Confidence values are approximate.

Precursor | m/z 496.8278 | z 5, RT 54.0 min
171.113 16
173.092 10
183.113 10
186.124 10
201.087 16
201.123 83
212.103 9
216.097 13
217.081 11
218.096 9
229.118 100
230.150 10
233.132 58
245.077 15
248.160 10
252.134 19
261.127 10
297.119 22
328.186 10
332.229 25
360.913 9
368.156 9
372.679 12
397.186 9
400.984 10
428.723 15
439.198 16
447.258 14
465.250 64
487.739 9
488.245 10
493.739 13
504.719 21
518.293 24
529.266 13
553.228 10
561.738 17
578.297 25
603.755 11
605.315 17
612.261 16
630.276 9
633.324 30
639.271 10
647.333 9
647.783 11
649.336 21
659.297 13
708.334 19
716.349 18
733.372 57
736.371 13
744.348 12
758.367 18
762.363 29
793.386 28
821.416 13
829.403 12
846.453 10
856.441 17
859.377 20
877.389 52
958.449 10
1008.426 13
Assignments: 332.229 is y(3), 447.258 is y(4), 518.293 is y(5), 633.324 is y(6), 762.363 is y(7), 877.389 is y(8), 439.198 is y(8)^2, 1008.426 is y(9), 504.719 is y(9)^2, 561.738 is y(10)^2, 612.261 is y(11)^2, 647.783 is y(12)^2, 229.118 is b(2), 328.186 is b(3), 493.739 is b(9)^2, 529.266 is b(10)^2, 744.348 is y(7)-H2O, 372.679 is y(7)-H2O^2, 859.377 is y(8)-H2O, 553.228 is y(10)-NH3^2, 603.755 is y(11)-NH3^2, 639.271 is y(12)-NH3^2, 201.123 is a(2), 173.092 is internal AT, 186.124 is internal GK, 201.087 is internal AE, 216.097 is internal TN, 217.081 is internal DE-CO, 230.150 is internal TK, 245.077 is internal DE
Call: VEVTKDEGQAEATNMDEDADGKK, 99%
Modified residues: none
Precursor mass error: +0.2 ppm
Backbone bonds with an ion: 14 of 22
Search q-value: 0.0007
Observed mass: 2479.103 Da
Order not fixed by the main ion series: V1-E2, T4-Q9, G21-K23

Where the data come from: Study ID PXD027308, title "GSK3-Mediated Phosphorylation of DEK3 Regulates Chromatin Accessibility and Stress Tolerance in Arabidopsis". The sample comes from Arabidopsis thaliana. Sample conditions: material: seedling nuclei; time: 10 days old; genotype: DEK3-GFP wild type; treatment: GFP immunoprecipitation; extract: anti-GFP pull-down of cross-linked nuclear extract. Protease: trypsin. Mass spectrometer: Q Exactive. Fragmentation method: HCD.